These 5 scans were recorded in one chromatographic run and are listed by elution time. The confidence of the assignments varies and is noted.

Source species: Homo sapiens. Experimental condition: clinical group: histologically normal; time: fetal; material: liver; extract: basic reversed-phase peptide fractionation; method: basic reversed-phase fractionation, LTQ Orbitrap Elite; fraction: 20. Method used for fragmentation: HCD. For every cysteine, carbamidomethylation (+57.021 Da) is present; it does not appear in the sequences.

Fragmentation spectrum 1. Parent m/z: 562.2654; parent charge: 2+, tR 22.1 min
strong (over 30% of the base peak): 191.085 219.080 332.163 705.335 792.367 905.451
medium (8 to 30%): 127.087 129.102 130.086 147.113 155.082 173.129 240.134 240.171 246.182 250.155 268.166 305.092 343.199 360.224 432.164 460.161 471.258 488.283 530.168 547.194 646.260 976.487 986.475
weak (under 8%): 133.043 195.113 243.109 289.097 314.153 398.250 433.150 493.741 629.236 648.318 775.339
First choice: M(+15.99)ALSGCQNVK (confident, 99%)
Calculated mass: 1122.5162 Da
From protein: 2-Hydroxyacid oxidase 1 (HAO1, Q9UJM8)
Peak annotations: y1 at 147.11, y2 at 246.18, y3 at 360.22, y4 at 488.28, y5 at 648.32, y6 at 705.34, y7 at 792.37, y8 at 905.45, y9 at 976.49, b2 at 219.08, b3 at 332.16, y1-18 at 129.10, y1-17 at 130.09, y3-17 at 343.20, y4-17 at 471.26, y7-17 at 775.34, b2-64 at 155.08, b3-64 at 268.17, b3-18 at 314.15, a2 at 191.09, int QN at 243.11, int CQ at 289.10, int SGC at 305.09, int SGCQ at 433.15, int GCQN at 460.16, imm C(cam) at 133.04

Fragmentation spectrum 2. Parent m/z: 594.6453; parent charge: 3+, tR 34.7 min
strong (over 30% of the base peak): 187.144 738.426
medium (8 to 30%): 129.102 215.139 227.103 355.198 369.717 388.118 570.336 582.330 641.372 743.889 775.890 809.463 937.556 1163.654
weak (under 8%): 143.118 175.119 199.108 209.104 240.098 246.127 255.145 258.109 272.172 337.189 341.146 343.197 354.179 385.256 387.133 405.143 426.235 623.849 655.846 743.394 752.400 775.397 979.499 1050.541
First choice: TIQEM(+15.99)PEKAPAGQLPR (confident, 99%)
Calculated mass: 1780.9142 Da
From protein: DNA replication licensing factor MCM3 (MCM3, P25205)
Peak annotations: y1 at 175.12, y2 at 272.17, y3 at 385.26, y5 at 570.34, y6 at 641.37, y7 at 738.43, y7^2+ at 369.72, y8 at 809.46, y9 at 937.56, y11 at 1163.65, y11^2+ at 582.33, y12^2+ at 655.85, b2 at 215.14, b3 at 343.20, y2-17 at 255.15, y12-64^2+ at 623.85, y14-18^2+ at 775.40, y14-17^2+ at 775.89, a2 at 187.14, int PE-28 at 199.11, int PE at 227.10, int QE-18 at 240.10, int QE at 258.11, int PEK-18 at 337.19, int PAGQ at 354.18, int PEK at 355.20, int QEM(+15.99)-18 at 387.13, int QEM(+15.99) at 405.14, int PEKA at 426.24

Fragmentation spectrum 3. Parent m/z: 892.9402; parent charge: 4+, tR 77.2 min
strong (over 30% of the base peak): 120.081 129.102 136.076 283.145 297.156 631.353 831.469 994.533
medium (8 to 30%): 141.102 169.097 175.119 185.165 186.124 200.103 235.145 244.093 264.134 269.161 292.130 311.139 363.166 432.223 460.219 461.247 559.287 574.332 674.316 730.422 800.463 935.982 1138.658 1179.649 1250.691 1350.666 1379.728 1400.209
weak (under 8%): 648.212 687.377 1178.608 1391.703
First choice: YFPAQYVDQTDLEKYNNVEAGKYTVGLGQTR selected as M+1 (possible, 55%); YFPAQYVDQTDLEKYN(+0.98)NVEAGKYTVGLGQTR (unlikely, 15%); YFPAQYVDQTDLEKYNN(+0.98)VEAGKYTVGLGQTR (unlikely, 10%)
From protein: Hydroxymethylglutaryl-CoA synthase, mitochondrial (HMGCS2, P54868)
Peak annotations for the leading candidate: y1 at 175.12, y4 at 461.25, y5 at 574.33, y6 at 631.35, y7 at 730.42, y8 at 831.47, y9 at 994.53, y11 at 1179.65, y12 at 1250.69, y13 at 1379.73, b2 at 311.14, a2 at 283.15, int PA-28 at 141.10, int PA at 169.10, int GK at 186.12, int AQ at 200.10, int DQ at 244.09, int QY-28 at 264.13, int QY at 292.13, int PAQ at 297.16, int AQY at 363.17, int PAQY at 460.22, int PAQYV at 559.29, int PAQYVD at 674.32, imm F at 120.08, imm Y at 136.08

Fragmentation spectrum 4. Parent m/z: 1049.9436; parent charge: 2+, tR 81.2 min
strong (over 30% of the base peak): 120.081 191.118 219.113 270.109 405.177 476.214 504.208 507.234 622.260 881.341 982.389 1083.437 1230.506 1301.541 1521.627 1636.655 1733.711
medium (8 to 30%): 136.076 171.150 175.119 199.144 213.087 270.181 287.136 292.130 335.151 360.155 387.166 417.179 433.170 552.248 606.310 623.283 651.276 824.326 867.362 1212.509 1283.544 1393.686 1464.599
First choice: AFFPN(+0.98)GYAFTTGSDDATCR (confident, 99%)
Calculated mass: 2097.8738 Da
From protein: Guanine nucleotide-binding protein G(I)/G(S)/G(T) subunit beta-2 (GNB2, P62879)
Peak annotations: y1 at 175.12, y2 at 335.15, y4 at 507.23, y5 at 622.26, y7 at 824.33, y8 at 881.34, y9 at 982.39, y10 at 1083.44, y11 at 1230.51, y12 at 1301.54, y12^2+ at 651.28, y13 at 1464.60, y14 at 1521.63, y15 at 1636.66, y16 at 1733.71, y16^2+ at 867.36, b2 at 219.11, a2 at 191.12, int PN(+0.98) at 213.09, int PN(+0.98)G at 270.11, int GYA at 292.13, int FPN(+0.98) at 360.16, int FPN(+0.98)G at 417.18, int PN(+0.98)GY at 433.17, int PN(+0.98)GYA at 504.21, imm F at 120.08, imm Y at 136.08

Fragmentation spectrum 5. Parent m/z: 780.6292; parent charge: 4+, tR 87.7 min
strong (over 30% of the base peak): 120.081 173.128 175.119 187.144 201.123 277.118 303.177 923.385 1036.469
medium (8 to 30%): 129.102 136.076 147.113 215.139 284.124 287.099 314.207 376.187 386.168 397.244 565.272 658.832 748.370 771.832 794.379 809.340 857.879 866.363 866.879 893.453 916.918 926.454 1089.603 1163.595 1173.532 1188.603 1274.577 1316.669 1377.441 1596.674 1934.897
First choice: SLLTIDNGVFEVVATNGDTHLGGEDFDQR (probable, 90%)
Calculated mass: 3118.4843 Da
From protein: Endoplasmic reticulum chaperone BiP (HSPA5, P11021)
Peak annotations: y1 at 175.12, y2 at 303.18, y4 at 565.27, y6 at 809.34, y7 at 866.36, y8 at 923.39, y9 at 1036.47, y10 at 1173.53, y11 at 1274.58, y16^2+ at 866.88, b2 at 201.12, b3 at 314.21, y14-18^2+ at 771.83, y16-18^2+ at 857.88, b4-18 at 397.24, a2 at 173.13, int LT-28 at 187.14, int LT at 215.14, int FE at 277.12, int DNG at 287.10, int VFE at 376.19, int DNGV at 386.17, imm F at 120.08